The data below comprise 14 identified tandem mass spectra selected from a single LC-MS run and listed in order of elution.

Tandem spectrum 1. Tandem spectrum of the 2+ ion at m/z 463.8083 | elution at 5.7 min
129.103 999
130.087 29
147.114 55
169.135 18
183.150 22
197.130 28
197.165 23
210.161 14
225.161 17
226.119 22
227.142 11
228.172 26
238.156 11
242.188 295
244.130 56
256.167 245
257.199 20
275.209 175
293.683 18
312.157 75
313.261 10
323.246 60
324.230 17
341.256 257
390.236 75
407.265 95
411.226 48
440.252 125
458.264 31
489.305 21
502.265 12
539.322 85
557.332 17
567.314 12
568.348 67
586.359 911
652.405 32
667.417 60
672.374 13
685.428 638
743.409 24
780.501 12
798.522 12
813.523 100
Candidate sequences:
1. IKVPVDKK	99%
Annotated peaks: 129.103 (y1-H2O) | 130.087 (y1-NH3) | 147.114 (y1) | 169.135 (int(VP-CO)) | 197.130 (int(VP)) | 225.161 (b2-NH3) | 228.172 (int(KV)) | 242.188 (b2) | 244.130 (int(DK)) | 257.199 (y2-H2O) | 275.209 (y2) | 293.683 (y5++) | 312.157 (int(PVD)) | 313.261 (a3) | 323.246 (b3-H2O) | 324.230 (b3-NH3) | 341.256 (b3) | 390.236 (y3) | 407.265 (y7++) | 411.226 (int(VPVD)) | 440.252 (int(PVDK)) | 489.305 (y4) | 568.348 (y5-H2O) | 586.359 (y5) | 652.405 (b6) | 667.417 (y6-H2O) | 685.428 (y6) | 780.501 (b7) | 813.523 (y7)

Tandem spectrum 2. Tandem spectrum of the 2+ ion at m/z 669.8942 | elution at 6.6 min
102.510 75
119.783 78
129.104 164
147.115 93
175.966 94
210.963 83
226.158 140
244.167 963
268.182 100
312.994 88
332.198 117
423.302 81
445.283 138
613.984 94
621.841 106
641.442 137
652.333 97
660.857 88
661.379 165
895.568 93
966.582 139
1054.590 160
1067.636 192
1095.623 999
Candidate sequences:
1. KRPLVTEAAEPK	90%
Annotated peaks: 129.104 (y1-H2O) | 147.115 (y1) | 226.158 (y2-H2O) | 244.167 (y2) | 268.182 (b2-NH3) | 661.379 (prec-NH3++) | 966.582 (b9) | 1054.590 (y10) | 1067.636 (a10) | 1095.623 (b10)

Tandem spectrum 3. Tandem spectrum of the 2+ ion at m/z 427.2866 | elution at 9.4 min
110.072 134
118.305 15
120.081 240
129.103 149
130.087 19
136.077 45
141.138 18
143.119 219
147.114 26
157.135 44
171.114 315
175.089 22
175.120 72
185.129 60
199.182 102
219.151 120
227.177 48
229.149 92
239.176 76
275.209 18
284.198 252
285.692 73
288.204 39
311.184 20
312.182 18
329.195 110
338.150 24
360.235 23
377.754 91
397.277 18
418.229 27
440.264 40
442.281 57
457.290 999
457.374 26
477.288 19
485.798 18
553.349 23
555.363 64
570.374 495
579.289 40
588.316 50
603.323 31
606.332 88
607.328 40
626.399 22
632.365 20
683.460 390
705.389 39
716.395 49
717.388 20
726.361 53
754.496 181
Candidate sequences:
1. VAILPGRK	99%
Annotated peaks: 129.103 (y1-H2O) | 130.087 (y1-NH3) | 143.119 (a2) | 147.114 (y1) | 157.135 (int(AI-CO)) | 171.114 (b2) | 185.129 (int(AI)) | 199.182 (int(IL-CO)) | 227.177 (int(IL)) | 229.149 (y4++) | 284.198 (b3) | 285.692 (y5++) | 311.184 (int(PGR)) | 360.235 (y3) | 377.754 (y7++) | 440.264 (y4-NH3) | 457.290 (y4) | 553.349 (y5-NH3) | 570.374 (y5) | 683.460 (y6) | 754.496 (y7)

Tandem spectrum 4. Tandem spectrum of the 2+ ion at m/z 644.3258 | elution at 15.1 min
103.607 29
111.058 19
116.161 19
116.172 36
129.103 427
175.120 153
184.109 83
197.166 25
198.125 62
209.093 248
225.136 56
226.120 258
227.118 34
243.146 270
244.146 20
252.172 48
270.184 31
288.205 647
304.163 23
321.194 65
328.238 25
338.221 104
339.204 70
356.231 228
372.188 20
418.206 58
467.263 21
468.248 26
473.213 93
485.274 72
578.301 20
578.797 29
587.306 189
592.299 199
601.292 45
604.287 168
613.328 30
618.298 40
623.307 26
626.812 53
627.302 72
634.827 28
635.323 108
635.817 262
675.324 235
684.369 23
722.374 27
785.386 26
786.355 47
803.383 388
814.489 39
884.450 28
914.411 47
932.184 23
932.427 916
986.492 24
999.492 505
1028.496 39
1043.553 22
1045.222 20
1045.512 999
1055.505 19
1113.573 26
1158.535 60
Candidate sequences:
1. NKLEQAWNER	90%
Annotated peaks: 175.120 (y1) | 225.136 (b2-H2O) | 226.120 (b2-NH3) | 243.146 (b2) | 304.163 (y2) | 328.238 (a3) | 338.221 (b3-H2O) | 339.204 (b3-NH3) | 356.231 (b3) | 418.206 (y3) | 467.263 (b4-H2O) | 468.248 (b4-NH3) | 485.274 (b4) | 578.301 (y9-H2O++) | 578.797 (y9-NH3++) | 587.306 (y9++) | 604.287 (y4) | 613.328 (b5) | 635.323 (prec-H2O++) | 635.817 (prec-NH3++) | 675.324 (y5) | 684.369 (b6) | 786.355 (y6-NH3) | 803.383 (y6) | 914.411 (y7-H2O) | 932.427 (y7) | 1045.512 (y8)

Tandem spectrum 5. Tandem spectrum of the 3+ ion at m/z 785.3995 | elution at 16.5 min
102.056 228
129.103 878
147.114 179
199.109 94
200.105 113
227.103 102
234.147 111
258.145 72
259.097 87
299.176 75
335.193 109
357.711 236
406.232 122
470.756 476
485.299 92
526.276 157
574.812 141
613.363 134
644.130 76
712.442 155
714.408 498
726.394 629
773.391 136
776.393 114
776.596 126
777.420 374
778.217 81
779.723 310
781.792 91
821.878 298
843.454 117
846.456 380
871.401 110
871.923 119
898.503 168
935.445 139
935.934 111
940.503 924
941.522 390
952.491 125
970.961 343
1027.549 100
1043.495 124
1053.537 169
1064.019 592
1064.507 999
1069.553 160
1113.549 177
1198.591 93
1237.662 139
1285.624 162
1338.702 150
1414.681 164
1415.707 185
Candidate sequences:
1. KVSVAQVGEEEEEPEPQRWK	99%
Annotated peaks: 102.056 (imm. E) | 129.103 (y1-H2O) | 147.114 (y1) | 199.109 (int(EP-CO)) | 200.105 (int(AQ)) | 227.103 (int(EP)) | 258.145 (int(SVA)) | 357.711 (y5++) | 470.756 (y7++) | 526.276 (y8-H2O++) | 613.363 (b6) | 712.442 (b7) | 714.408 (y5) | 779.723 (prec-NH3+++) | 821.878 (y13++) | 843.454 (y6) | 871.401 (y14++) | 898.503 (b9) | 935.445 (y15++) | 940.503 (y7) | 970.961 (y16++) | 1027.549 (b10) | 1064.019 (y18++) | 1069.553 (y8) | 1113.549 (y19++) | 1198.591 (y9) | 1285.624 (b12) | 1414.681 (b13)

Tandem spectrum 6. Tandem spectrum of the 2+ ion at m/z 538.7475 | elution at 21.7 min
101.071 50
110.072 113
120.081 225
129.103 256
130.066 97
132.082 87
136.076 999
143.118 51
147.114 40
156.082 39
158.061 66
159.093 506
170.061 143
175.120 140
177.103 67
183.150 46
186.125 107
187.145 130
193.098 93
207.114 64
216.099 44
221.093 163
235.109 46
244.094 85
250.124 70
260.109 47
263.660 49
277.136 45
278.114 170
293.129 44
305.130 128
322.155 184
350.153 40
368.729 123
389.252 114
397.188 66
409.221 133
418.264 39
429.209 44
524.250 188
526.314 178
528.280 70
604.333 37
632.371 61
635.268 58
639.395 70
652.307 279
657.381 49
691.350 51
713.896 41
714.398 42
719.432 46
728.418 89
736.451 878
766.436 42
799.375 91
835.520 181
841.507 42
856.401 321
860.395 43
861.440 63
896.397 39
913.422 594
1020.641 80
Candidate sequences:
1. YGGFQDSFR	99%
Annotated peaks: 101.071 (imm. Q) | 120.081 (imm. F) | 136.076 (imm. Y) | 175.120 (y1) | 193.098 (a2) | 207.114 (int(SF-CO)) | 216.099 (int(QD-CO)) | 221.093 (b2) | 235.109 (int(SF)) | 244.094 (int(QD)) | 278.114 (b3) | 409.221 (y3) | 524.250 (y4) | 652.307 (y5) | 799.375 (y6) | 856.401 (y7) | 896.397 (y8-NH3) | 913.422 (y8)

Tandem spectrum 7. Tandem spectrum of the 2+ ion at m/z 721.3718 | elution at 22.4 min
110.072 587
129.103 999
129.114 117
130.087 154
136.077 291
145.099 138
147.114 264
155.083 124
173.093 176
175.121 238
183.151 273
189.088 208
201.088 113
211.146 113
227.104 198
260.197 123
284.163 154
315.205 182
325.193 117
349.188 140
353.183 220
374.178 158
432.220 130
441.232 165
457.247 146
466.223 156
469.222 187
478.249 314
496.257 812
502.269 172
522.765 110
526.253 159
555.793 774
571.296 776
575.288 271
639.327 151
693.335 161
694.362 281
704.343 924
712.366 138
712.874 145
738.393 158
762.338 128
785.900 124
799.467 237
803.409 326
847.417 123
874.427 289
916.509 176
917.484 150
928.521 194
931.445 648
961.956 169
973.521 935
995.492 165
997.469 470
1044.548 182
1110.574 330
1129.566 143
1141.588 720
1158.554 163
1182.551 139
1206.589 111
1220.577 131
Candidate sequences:
1. MTVHGLVPEMTAR	99%
Annotated peaks: 110.072 (imm. H) | 129.114 (imm. R) | 175.121 (y1) | 441.232 (a4) | 469.222 (b4) | 478.249 (y4) | 526.253 (b5) | 555.793 (y10++) | 639.327 (b6) | 704.343 (y6) | 712.366 (prec-H2O++) | 712.874 (prec-H2O++ isotope) | 738.393 (b7) | 803.409 (y7) | 916.509 (y8) | 973.521 (y9) | 1110.574 (y10)

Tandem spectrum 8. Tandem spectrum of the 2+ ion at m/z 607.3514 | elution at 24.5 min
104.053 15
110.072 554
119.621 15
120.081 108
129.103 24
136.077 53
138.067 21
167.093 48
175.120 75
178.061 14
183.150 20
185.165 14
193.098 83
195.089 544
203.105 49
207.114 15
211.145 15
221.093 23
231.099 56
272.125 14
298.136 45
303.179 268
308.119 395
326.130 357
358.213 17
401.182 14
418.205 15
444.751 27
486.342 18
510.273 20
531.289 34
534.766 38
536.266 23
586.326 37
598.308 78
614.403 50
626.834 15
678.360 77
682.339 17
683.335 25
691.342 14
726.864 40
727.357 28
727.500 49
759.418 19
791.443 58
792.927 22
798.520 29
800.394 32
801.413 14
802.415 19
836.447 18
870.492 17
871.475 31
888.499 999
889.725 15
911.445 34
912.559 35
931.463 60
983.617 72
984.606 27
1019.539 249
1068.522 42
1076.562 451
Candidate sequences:
1. TEANALQVIVR	90%
Annotated peaks: 175.120 (y1) | 203.105 (a2) | 231.099 (b2) | 486.342 (y4) | 614.403 (y5) | 798.520 (y7) | 912.559 (y8) | 983.617 (y9)
Likely co-fragmented peptide: HGMPLFLDGAR [z=2] - 195.089 (b2) | 303.179 (y3) | 326.130 (b3) | 418.205 (y4) | 531.289 (y5) | 536.266 (b5) | 678.360 (y6) | 683.335 (b6) | 791.443 (y7) | 888.499 (y8) | 911.445 (b8) | 1019.539 (y9) | 1076.562 (y10)

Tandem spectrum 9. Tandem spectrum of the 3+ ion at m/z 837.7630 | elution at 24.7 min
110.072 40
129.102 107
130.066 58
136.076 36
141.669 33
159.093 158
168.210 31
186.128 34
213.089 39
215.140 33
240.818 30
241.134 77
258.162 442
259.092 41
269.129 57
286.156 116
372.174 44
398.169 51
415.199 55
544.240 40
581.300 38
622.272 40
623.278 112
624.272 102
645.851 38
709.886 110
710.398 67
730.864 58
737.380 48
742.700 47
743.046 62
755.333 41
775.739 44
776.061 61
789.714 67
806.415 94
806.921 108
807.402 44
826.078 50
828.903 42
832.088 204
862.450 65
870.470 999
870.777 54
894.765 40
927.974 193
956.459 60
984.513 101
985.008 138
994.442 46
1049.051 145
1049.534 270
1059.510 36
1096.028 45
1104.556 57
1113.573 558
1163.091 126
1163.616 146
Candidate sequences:
1. WVEELDPSHPVRASFEETVRK	90%
Annotated peaks: 110.072 (imm. H) | 129.102 (y1-H2O) | 159.093 (imm. W) | 213.089 (int(DP)) | 258.162 (a2) | 259.092 (int(EE)) | 286.156 (b2) | 415.199 (b3) | 544.240 (b4) | 709.886 (y12++) | 832.088 (prec-NH3+++) | 870.470 (y15++) | 927.974 (y16++) | 984.513 (y17++) | 985.008 (y17++ isotope) | 1049.051 (y18++) | 1049.534 (y9-NH3) | 1096.028 (b19-H2O++) | 1104.556 (y19-H2O++) | 1113.573 (y19++) | 1163.091 (y20++)

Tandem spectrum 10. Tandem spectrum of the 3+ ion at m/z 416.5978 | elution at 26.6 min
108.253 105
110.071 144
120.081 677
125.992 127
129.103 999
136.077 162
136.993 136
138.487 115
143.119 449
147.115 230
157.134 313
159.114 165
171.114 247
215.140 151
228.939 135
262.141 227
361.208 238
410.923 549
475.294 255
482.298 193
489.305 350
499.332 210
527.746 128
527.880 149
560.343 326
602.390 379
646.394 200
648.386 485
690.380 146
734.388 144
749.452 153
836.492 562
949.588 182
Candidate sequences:
1. KGILSFLKVDK	99%
Annotated peaks: 120.081 (imm. F) | 129.103 (y1-H2O) | 143.119 (int(GI-CO)) | 147.115 (y1) | 171.114 (int(GI)) | 262.141 (y2) | 361.208 (y3) | 410.923 (prec-NH3+++) | 475.294 (y8++) | 482.298 (b5-NH3) | 489.305 (y4) | 499.332 (b5) | 560.343 (y10++) | 602.390 (y5) | 646.394 (b6) | 749.452 (y6) | 836.492 (y7) | 949.588 (y8)

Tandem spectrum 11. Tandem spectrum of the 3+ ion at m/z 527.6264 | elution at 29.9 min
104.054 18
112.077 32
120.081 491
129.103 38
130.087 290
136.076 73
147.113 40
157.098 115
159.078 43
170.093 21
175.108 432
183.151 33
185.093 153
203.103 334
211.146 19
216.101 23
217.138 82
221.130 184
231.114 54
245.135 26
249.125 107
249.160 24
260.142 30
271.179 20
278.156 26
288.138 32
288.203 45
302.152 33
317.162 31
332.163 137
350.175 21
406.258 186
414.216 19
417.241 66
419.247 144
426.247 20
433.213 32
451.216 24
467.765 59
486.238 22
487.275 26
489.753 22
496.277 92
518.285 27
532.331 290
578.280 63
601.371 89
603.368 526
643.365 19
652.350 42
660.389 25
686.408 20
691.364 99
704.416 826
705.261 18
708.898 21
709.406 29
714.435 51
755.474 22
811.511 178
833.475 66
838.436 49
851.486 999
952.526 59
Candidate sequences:
1. DLPVAVDQGMPGLLR	90%
Annotated peaks: 104.054 (imm. M) | 271.179 (y2-NH3) | 288.203 (y2) | 496.277 (b5) | 686.408 (y6) | 838.436 (b8)
Likely co-fragmented peptide: TTFTALMLR [z=2] - 203.103 (b2) | 419.247 (y3) | 451.216 (b4) | 532.331 (y4) | 603.368 (y5) | 704.416 (y6) | 851.486 (y7) | 952.526 (y8)

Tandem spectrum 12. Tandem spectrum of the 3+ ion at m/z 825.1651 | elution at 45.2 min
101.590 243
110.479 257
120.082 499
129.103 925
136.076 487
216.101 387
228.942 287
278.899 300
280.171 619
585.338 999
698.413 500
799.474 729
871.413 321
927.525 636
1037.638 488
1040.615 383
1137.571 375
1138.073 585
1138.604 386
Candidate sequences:
1. ILAAGVKGVDIPLSVLQTLPEALR	90%
Annotated peaks: 585.338 (y5) | 698.413 (y6) | 799.474 (y7) | 927.525 (y8) | 1037.638 (b11) | 1040.615 (y9)

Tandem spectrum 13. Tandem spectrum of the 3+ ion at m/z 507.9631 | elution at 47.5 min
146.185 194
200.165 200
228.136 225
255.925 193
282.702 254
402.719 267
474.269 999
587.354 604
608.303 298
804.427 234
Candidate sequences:
1. EHLDILTLLGIER	90%
Annotated peaks: 402.719 (b7-H2O++) | 474.269 (y4) | 587.354 (y5) | 608.303 (b5) | 804.427 (b7-H2O)

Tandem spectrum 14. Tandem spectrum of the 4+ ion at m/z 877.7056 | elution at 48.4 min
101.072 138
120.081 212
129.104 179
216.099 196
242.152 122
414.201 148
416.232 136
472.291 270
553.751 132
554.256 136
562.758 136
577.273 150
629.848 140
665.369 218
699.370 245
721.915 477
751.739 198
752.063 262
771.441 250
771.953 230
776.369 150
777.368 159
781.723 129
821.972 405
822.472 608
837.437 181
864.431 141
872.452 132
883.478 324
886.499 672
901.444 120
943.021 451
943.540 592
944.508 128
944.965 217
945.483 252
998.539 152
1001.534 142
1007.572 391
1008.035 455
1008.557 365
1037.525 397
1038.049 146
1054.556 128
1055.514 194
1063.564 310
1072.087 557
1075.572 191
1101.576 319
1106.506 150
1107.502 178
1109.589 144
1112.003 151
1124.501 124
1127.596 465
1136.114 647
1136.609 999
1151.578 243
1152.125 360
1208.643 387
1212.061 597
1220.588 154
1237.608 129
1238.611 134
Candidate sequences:
1. LGENYAQFNSIQEELETVIAAIREKQGSNQK	90%
Annotated peaks: 101.072 (imm. Q) | 120.081 (imm. F) | 129.104 (y1-H2O) | 414.201 (b4) | 577.273 (b5) | 629.848 (y11++) | 665.369 (y12++) | 721.915 (y13++) | 771.441 (y14++) | 776.369 (b7) | 821.972 (y15++) | 822.472 (y15++ isotope) | 886.499 (y16++) | 901.444 (y8-NH3) | 943.021 (y17++) | 998.539 (y18-H2O++) | 1007.572 (y18++) | 1063.564 (y19-NH3++) | 1072.087 (y19++) | 1106.506 (b10-H2O) | 1107.502 (b10-NH3) | 1124.501 (b10) | 1127.596 (y20-NH3++) | 1136.114 (y20++) | 1136.609 (y20++ isotope) | 1220.588 (b11-NH3) | 1237.608 (b11) | 1238.611 (b11 isotope)

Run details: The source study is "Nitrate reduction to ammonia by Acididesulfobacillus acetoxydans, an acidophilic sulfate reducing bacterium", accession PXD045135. Species: Acididesulfobacillus acetoxydans. Sample details: strain: DSM 29876; material: cells; medium: anoxic basal medium with glycerol and yeast extract; time: mid-exponential phase; treatment: nitrate as electron acceptor (20 mM nitrate). The peptides result from digestion with trypsin. Acquisition details: instrument Orbitrap Exploris 480, fragmentation HCD.